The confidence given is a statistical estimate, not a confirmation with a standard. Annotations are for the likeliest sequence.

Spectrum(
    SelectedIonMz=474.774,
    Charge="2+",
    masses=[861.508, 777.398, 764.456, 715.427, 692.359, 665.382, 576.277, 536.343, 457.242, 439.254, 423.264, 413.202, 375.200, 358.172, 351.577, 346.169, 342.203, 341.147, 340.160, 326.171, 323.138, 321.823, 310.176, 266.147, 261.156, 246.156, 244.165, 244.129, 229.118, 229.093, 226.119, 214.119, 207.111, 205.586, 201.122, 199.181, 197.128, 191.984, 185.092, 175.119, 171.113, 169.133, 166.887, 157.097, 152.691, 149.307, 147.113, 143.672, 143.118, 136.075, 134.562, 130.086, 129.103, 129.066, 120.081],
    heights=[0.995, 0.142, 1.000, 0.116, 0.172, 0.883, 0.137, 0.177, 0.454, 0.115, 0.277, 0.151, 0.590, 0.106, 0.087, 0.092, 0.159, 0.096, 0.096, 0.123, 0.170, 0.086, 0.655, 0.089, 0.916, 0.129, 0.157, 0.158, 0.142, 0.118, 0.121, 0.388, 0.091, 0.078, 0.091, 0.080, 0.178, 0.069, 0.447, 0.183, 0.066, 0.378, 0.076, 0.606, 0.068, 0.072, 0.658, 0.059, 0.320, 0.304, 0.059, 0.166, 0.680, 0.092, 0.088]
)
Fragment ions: 129.103 (y1-H2O), 130.086 (y1-NH3), 136.075 (Imm-Y), 147.113 (y1), 157.097 (a2), 169.133 (int PV-CO), 185.092 (b2), 197.128 (int PV), 201.122 (int VE-CO), 229.118 (int VE), 266.147 (b3-H2O), 310.176 (y2), 326.171 (int PVE), 342.203 (int VEI), 413.202 (b4), 423.264 (y3), 439.254 (int PVEI), 536.343 (y4), 665.382 (y5), 764.456 (y6), 861.508 (y7)
Best candidate: SPVEIIYK
Assignment confidence: 99%
Other possibilities: none
Formula: C45H73N9O13 | Theoretical neutral mass: 947.5328 Da | Species: Trichoplusia ni | Order not shown by the fragments: none

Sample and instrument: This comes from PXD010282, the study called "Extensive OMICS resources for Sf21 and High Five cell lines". Organisms in this study: Spodoptera frugiperda and Trichoplusia ni. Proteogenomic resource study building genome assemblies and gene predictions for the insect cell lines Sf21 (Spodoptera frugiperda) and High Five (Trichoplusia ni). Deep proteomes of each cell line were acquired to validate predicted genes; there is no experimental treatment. Sample conditions: strain: High Five; material: cells; extract: tryptic peptides, high pH reversed-phase prefractionated; method: MaxQuant Andromeda peak list, HCD FTMS. Digestion: trypsin. Peaks come from MaxQuant's processed lists, in which most multiply charged fragments are given as 1+.